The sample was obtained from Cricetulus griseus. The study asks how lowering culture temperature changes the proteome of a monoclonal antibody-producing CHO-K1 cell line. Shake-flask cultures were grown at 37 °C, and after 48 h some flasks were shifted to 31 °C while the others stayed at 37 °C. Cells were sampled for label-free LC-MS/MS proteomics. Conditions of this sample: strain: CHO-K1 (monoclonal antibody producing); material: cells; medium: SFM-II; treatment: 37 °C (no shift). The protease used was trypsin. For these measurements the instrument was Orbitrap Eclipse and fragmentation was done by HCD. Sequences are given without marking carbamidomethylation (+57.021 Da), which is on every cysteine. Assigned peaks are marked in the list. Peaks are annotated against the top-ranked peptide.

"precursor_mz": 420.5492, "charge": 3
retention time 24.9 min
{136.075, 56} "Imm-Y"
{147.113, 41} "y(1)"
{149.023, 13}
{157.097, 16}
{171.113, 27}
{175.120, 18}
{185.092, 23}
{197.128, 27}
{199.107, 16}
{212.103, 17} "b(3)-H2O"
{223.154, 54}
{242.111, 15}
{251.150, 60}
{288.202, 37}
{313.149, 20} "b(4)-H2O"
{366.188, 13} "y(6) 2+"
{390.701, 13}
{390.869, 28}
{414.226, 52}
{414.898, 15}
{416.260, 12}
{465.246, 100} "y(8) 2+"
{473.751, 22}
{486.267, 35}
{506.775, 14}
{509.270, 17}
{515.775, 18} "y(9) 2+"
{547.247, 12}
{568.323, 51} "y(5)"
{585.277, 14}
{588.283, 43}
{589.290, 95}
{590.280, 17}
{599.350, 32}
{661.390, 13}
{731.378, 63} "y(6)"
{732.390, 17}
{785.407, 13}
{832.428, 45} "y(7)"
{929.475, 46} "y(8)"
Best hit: AGTTPTYGNHIK
Est. probability: 99%
Modified residues: none
Monoisotopic mass: 1258.6306 Da
Error: -3.8 ppm
Intensity explained: 38%
Observed mass: 1258.626 Da
Order taken from the database: A1-T3, G8-I11